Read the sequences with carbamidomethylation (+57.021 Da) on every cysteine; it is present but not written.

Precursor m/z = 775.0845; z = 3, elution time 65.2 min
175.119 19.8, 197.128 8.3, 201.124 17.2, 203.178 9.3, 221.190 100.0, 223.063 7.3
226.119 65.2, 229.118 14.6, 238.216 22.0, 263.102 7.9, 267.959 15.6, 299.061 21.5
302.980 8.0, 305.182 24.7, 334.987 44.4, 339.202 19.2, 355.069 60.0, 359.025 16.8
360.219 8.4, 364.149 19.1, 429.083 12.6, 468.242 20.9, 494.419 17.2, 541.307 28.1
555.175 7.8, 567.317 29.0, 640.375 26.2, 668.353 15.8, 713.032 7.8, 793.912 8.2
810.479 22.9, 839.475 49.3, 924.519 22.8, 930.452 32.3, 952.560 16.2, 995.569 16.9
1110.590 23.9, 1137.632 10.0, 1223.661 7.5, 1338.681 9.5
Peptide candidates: {"GLPQIEVTFDIDANGIVHVSAK": "90%"}
Mods: none
Calculated mass: 2322.2220 Da
Precursor mass error: +4.2 ppm
Intensity explained: 30%
Bond coverage: 10 of 21
From protein: Chaperone protein DnaK (dnaK, Q0RBC4)
Species: Frankia alni
Order not shown by the fragments: G1-V7, T8-F9, G15-I16, H18-V19, S20-K22
Peak identities:
175.119 19.8 none, 197.128 8.3 none, 201.124 17.2 y2-NH3+, 203.178 9.3 none, 221.190 100.0 none, 223.063 7.3 none
226.119 65.2 none, 229.118 14.6 none, 238.216 22.0 none, 263.102 7.9 none, 267.959 15.6 none, 299.061 21.5 none
302.980 8.0 none, 305.182 24.7 y3+, 334.987 44.4 none, 339.202 19.2 int LPQ, 355.069 60.0 none, 359.025 16.8 none
360.219 8.4 none, 364.149 19.1 int TFD, 429.083 12.6 none, 468.242 20.9 int PQIE, 494.419 17.2 none, 541.307 28.1 y5+
555.175 7.8 none, 567.317 29.0 none, 640.375 26.2 y6+, 668.353 15.8 none, 713.032 7.8 none, 793.912 8.2 y15++
810.479 22.9 y8+, 839.475 49.3 none, 924.519 22.8 y9+, 930.452 32.3 none, 952.560 16.2 none, 995.569 16.9 y10+
1110.590 23.9 y11+, 1137.632 10.0 none, 1223.661 7.5 y12+, 1338.681 9.5 y13+

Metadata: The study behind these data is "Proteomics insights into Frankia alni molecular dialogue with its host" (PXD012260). Species of origin: Frankia alni ACN14a. Experimental condition: strain: ACN14a. Digestion of the proteins employed trypsin. The instrument in this experiment was Q Exactive.